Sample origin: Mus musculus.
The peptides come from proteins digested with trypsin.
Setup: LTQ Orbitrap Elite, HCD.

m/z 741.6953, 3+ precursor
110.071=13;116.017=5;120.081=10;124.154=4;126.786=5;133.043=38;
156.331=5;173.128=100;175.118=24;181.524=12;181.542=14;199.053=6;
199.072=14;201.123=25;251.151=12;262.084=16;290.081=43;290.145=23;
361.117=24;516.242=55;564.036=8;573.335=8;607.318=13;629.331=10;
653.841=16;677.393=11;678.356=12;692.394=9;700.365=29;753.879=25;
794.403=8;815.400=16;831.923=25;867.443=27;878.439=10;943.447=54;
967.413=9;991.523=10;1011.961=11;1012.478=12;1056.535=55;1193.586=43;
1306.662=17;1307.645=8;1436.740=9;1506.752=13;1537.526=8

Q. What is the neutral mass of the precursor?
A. First m/z − 1.00728, then × 3: 2222.064 Da.

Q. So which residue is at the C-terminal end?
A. Arginine (R)

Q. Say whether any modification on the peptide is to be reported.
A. Yes, it has carbamidomethylation on C3.

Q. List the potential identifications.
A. SIC[+57.0215]EAGVAELHIQDALPEDR - 99%

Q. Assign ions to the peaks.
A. 110.071 H immonium | 133.043 C(cam) immonium | 173.128 a2 | 175.118 y1 | 201.123 b2 | 251.151 int(LH) | 262.084 int(C[+57.0215]E-CO) | 290.081 int(C[+57.0215]E) | 290.145 y2 | 361.117 int(C[+57.0215]EA) | 516.242 y4 | 629.331 y5 | 653.841 y11++ | 700.365 y6 | 753.879 y13++ | 794.403 y14-H2O++ | 831.923 y15++ | 867.443 y16++ | 943.447 y8 | 1012.478 b10-H2O | 1056.535 y9 | 1193.586 y10 | 1306.662 y11 | 1506.752 y13

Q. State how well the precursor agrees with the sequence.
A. The m/z calculates to 741.6952, so the error is +0.1 ppm.

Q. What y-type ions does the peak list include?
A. y1, y2, y4, y5, y6, y8, y9, y10, y11, y13, y15 and y16.

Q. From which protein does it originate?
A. Myosin light chain kinase, smooth muscle (Mylk, Q6PDN3), residues 547 to 566.